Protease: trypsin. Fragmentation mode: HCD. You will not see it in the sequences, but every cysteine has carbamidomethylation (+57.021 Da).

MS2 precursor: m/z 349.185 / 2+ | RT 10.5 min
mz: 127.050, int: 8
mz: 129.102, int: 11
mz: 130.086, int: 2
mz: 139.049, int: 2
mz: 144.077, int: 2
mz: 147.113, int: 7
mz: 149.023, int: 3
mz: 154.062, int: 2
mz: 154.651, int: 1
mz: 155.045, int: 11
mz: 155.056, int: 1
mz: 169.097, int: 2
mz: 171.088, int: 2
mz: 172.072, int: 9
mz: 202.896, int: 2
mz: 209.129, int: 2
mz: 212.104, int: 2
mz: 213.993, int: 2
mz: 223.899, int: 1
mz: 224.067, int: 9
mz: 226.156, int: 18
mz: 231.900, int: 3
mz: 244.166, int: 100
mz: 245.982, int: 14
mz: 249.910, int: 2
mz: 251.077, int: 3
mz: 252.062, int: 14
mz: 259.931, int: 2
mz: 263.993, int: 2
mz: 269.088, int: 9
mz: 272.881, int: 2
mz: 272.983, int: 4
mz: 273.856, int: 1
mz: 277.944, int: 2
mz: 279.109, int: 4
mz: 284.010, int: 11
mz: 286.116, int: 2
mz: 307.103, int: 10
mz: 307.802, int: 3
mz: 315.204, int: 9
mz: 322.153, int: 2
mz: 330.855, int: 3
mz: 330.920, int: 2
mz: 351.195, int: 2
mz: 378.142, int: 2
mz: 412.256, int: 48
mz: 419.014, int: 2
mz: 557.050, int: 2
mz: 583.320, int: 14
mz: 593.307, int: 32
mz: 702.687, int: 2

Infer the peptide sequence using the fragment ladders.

The uncharged mass of the precursor at m/z 349.185 (2+) is 696.355 Da.

We read the y series from the C-terminus, starting from water plus a proton (19.018):
y1 147.113: +128.095 = K
y2 244.166: +97.053 = P
y3 315.204: +71.038 = A
y4 412.256: +97.052 = P
y6 583.320: +171.064 = a gap that fits G + N (order open)
Delta mass, final y ion to intact peptide (MH+): 114.04 = N

b-ion ladder, read starting at the N-terminus, from a single proton (1.007):
b2 172.072: +171.065 = a gap that fits G + N (order open)
b3 286.116: +114.044 = N

Joining the ladders at b 172.072 and y 583.320: 57.02 = G

The peptide assignment is NGNPAPK, for which the calculated mass is 696.355 Da.

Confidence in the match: 0.99
Assignments:
129.102 y1-H2O
130.086 y1-NH3
144.077 a2
147.113 y1
154.062 b2-H2O
155.045 b2-NH3
169.097 internal-PA
172.072 b2
212.104 internal-NP
226.156 y2-H2O
244.166 y2
269.088 b3-NH3
286.116 b3
315.204 y3
412.256 y4
583.320 y6